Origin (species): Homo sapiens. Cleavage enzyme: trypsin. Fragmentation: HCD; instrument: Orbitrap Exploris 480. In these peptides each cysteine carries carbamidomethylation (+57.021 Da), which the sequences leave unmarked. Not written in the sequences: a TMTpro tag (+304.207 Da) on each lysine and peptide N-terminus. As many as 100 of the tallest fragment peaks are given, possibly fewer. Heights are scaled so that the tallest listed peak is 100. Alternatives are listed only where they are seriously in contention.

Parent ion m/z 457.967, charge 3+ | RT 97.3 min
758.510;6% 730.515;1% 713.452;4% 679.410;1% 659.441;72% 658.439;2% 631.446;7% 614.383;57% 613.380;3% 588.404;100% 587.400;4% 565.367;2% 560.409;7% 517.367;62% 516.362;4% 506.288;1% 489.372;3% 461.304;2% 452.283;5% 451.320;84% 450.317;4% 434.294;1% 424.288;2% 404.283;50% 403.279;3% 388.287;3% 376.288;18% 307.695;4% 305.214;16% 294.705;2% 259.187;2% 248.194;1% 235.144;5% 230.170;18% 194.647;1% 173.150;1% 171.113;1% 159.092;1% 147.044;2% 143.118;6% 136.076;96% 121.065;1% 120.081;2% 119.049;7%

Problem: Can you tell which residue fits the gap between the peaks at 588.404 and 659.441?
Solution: Delta = 71.037; match: alanine (A) (residue mass 71.037).

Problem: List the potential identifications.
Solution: VLAAVYK [0.99]

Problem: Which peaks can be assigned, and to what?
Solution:
Y immonium: 136.076
internal-AV-CO: 143.118
internal-AV: 171.113
whole tag: 305.214
y2++: 307.695
a1: 376.288
b1: 404.283
y1-NH3: 434.294
y1: 451.320
a2: 489.372
b2: 517.367
a3: 560.409
b3: 588.404
y2: 614.383
a4: 631.446
b4: 659.441
y3: 713.452
a5: 730.515
b5: 758.510

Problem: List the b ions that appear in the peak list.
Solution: b1, b2, b3, b4 and b5.